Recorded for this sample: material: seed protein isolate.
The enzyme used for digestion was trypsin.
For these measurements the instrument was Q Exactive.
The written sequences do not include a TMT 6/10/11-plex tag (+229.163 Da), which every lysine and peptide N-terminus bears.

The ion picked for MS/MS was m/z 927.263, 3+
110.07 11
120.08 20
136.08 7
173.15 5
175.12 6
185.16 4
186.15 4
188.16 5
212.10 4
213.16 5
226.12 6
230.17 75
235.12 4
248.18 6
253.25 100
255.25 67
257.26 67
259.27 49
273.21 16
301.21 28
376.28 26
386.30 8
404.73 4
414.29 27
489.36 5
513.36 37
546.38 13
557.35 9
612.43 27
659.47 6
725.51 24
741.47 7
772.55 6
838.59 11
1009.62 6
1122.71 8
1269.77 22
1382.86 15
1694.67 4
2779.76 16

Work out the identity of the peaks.
230.17  intact tag
513.36  b3
301.21  b1
414.29  b2
612.43  b4
376.28  y1
725.51  b5
273.21  a1
2779.76  precursor
546.38  y3
838.59  b6
386.30  a2
772.55  y5
659.47  y4
489.36  y2

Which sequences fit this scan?
AIVVLLVNEGKGNLELLGLK (confident)

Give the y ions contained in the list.
y1, y2, y3, y4 and y5.

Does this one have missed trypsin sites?
Missed cleavage count: 1; located after K11.

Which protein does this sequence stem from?
Convicilin (CVCA, P13915, Pisum sativum), residues 424 to 443 (shared; other genes: 3).